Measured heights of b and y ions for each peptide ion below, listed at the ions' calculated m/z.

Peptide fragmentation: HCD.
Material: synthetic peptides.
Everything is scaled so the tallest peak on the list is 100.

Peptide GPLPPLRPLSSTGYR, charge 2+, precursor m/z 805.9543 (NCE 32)
(1436.790;18) b14+
(880.452;60) y8+
(777.444;6) y14++
(731.456;20) b7+
(672.375;100) y12++
(623.849;6) y11++
(365.218;7) b4+
(268.166;18) b3+
(175.119;55) y1+
(155.081;49) b2+

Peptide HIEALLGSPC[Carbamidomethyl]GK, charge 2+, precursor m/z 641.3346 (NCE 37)
(1144.603;6) y11+
(1031.519;16) y10+
(902.476;7) y9+
(831.439;8) y8+
(821.452;5) b8+
(734.420;5) b7+
(718.355;17) y7+
(677.398;6) b6+
(605.271;25) y6+
(564.314;19) b5+
(548.250;16) y5+
(461.218;100) y4+
(451.230;19) b4+
(380.193;10) b3+
(364.165;23) y3+
(339.203;1) b6++
(251.150;56) b2+
(204.134;17) y2+
(147.113;7) y1+

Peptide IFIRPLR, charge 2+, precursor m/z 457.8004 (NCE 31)
(801.509;9) y6+
(740.482;37) b6+
(654.441;11) y5+
(627.398;4) b5+
(541.357;6) y4+
(530.345;21) b4+
(401.258;52) y6++
(385.256;56) y3+
(374.244;3) b3+
(327.724;21) y5++
(314.202;1) b5++
(288.203;3) y2+
(271.182;6) y4++
(261.160;59) b2+
(175.119;100) y1+

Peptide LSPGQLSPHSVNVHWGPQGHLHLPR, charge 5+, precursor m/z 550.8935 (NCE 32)
(1297.691;8) y11+
(1111.612;16) y10+
(1054.590;9) y9+
(1034.540;9) y18++
(986.014;9) y17++
(917.485;28) y16++
(917.484;28) b9+
(873.969;9) y15++
(829.479;20) y7+
(818.428;28) y22+++
(799.421;5) y21+++
(772.458;11) y6+
(767.413;7) y13++
(756.735;19) y20+++
(719.040;20) y19+++
(717.879;25) y12++
(690.029;77) y18+++
(660.334;12) b19+++
(657.678;51) y17+++
(649.349;85) y11++
(641.327;23) b18+++
(635.399;30) y5+
(611.992;20) y16+++
(582.982;7) y15+++
(556.310;82) y10++
(549.959;5) y14+++
(547.283;6) b15+++
(527.799;34) y9++
(522.315;100) y4+
(511.944;6) y13+++
(483.256;19) b5+
(478.922;16) y12+++
(433.235;7) y11+++
(415.243;17) y7++
(386.732;5) y6++
(385.256;47) y3+
(318.203;18) y5++
(272.172;47) y2+
(261.661;29) y4++
(201.123;80) b2+
(175.119;19) y1+

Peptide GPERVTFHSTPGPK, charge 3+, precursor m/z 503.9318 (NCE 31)
(870.447;7) y8+
(787.410;53) b7+
(723.378;29) y7+
(682.341;6) b13++
(678.357;16) y12++
(640.341;18) b6+
(633.815;67) b12++
(586.320;100) y6+
(556.778;23) b10++
(506.254;21) b9++
(499.287;12) y5+
(462.738;51) b8++
(440.225;7) b4+
(435.727;9) y8++
(398.240;53) y4+
(394.208;4) b7++
(362.193;75) y7++
(320.674;9) b6++
(301.187;7) y3+
(284.124;5) b3+
(250.147;3) y5++
(244.166;22) y2+
(155.081;18) b2+
(147.113;36) y1+

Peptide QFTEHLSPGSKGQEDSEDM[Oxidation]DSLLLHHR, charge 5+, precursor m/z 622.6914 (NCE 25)
(856.881;8) y14++
(823.055;6) y22+++
(792.360;8) y13++
(785.361;43) y21+++
(756.350;100) y20+++
(734.846;15) y12++
(691.330;17) y11++
(675.405;16) y5+
(643.283;10) b5+
(626.809;43) y10++
(614.276;22) y15+++
(569.295;16) y9++
(562.321;17) y4+
(495.778;11) y8++
(490.233;7) y12+++
(449.237;21) y3+
(438.264;15) y7++
(422.203;4) b7++
(418.208;5) y10+++
(378.687;5) b6++
(338.206;4) y5++
(312.178;10) y2+
(276.134;4) b2+
(225.122;7) y3++
(175.119;14) y1+

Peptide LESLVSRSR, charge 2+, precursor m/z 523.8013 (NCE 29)
(872.484;3) b8+
(804.469;15) y7+
(604.353;9) y5+
(505.284;9) y4+
(467.259;14) y8++
(443.250;3) b4+
(402.738;100) y7++
(359.222;2) y6++
(330.166;10) b3+
(262.151;4) y2+
(243.134;24) b2+
(175.119;23) y1+

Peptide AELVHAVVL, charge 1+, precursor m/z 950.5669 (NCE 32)
(819.472;25) b8+
(750.487;1) y7+
(720.404;67) b7+
(637.403;2) y6+
(621.336;100) b6+
(550.298;51) b5+
(538.335;20) y5+
(413.239;9) b4+
(314.171;23) b3+
(231.170;1) y2+
(201.087;9) b2+

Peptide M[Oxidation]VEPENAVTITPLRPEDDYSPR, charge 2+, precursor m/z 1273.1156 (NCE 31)
(1908.937;7) b17+
(1445.702;3) y12+
(1199.598;6) y21++
(1085.542;63) y19++
(978.416;11) y8+
(972.495;21) y17++
(915.473;9) y16++
(879.955;3) y15++
(830.420;3) y14++
(779.897;4) y13++
(752.321;12) y6+
(723.355;5) y12++
(672.831;4) y11++
(637.294;55) y5+
(522.267;100) y4+
(376.154;4) b3+
(359.204;6) y3+
(272.172;13) y2+
(247.111;5) b2+
(175.119;6) y1+

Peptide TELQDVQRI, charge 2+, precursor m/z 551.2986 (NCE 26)
(1000.542;3) y8+
(970.495;1) b8+
(871.500;83) y7+
(814.394;1) b7+
(758.416;74) y6+
(686.336;3) b6+
(630.357;68) y5+
(587.267;5) b5+
(515.330;20) y4+
(500.775;2) y8++
(485.751;10) b8++
(472.240;6) b4+
(436.253;32) y7++
(416.262;19) y3+
(379.711;5) y6++
(344.182;19) b3+
(288.203;13) y2+
(231.098;100) b2+
(132.102;1) y1+